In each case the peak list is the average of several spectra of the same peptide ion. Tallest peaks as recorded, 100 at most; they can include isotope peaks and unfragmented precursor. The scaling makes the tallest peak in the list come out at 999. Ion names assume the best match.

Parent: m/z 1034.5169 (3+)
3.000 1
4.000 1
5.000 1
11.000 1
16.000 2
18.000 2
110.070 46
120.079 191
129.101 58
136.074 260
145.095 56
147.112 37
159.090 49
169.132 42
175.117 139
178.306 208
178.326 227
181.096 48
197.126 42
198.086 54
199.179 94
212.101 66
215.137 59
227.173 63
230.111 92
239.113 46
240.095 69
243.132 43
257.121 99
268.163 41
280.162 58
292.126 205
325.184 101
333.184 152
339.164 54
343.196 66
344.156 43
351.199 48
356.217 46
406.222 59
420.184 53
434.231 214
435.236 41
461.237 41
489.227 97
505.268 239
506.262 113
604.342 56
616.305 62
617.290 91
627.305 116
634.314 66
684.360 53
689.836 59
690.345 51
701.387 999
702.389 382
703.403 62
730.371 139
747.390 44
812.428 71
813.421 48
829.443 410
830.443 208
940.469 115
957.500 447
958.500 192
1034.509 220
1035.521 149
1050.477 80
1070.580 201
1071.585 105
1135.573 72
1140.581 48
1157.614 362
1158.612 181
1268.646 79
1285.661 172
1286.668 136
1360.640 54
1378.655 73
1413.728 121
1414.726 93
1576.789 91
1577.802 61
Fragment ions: 175.117 = y_1; 333.184 = y_3; 434.231 = y_4; 505.268 = y_5; 701.387 = y_7; 351.199 = y_7^2; 829.443 = y_8; 957.500 = y_9; 1070.580 = y_10; 1157.614 = y_11; 1285.661 = y_12; 1413.728 = y_13; 1576.789 = y_14; 230.111 = b_2; 343.196 = b_3; 634.314 = b_5; 747.390 = b_6; 1050.477 = b_9; 1378.655 = b_12; 684.360 = y_7-17; 406.222 = y_8-18^2; 940.469 = y_9-17; 1140.581 = y_11-17; 1268.646 = y_12-17; 212.101 = b_2-18; 325.184 = b_3-18; 489.227 = b_4-17; 616.305 = b_5-18; 617.290 = b_5-17; 730.371 = b_6-17; 1360.640 = b_12-18; 1034.509 = precursor^3; 169.132 = int. PV-28; 197.126 = int. PV; 215.137 = int. TL; 257.121 = int. QQ; 268.163 = int. PVA; 292.126 = int. YQ; 344.156 = int. QQS; 420.184 = int. YQQ; 506.262 = int. TLYQ; 120.079 = immonium F; 136.074 = immonium Y; 435.236 = y_4 13C; 702.389 = y_7 13C; 703.403 = y_7 13C2; 830.443 = y_8 13C; 958.500 = y_9 13C; 1071.585 = y_10 13C; 1158.612 = y_11 13C; 1286.668 = y_12 13C; 1414.726 = y_13 13C; 1577.802 = y_14 13C
Candidate: QTLYQLMDGLNTFYQQSLQQPVATSAR
Conf.: 99%
Lower-ranked matches: none close
PTMs: none
Theoretical neutral mass: 3100.5288 Da
Intensity explained: 80%
Bond coverage: 18 of 26
Taxon: Escherichia coli
Order taken from the database: Q1-T2, Y4-Q5, M7-G9, L10-T12, P21-V22, S25-A26

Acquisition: The origin of the sample is Escherichia coli. Method used for fragmentation: HCD.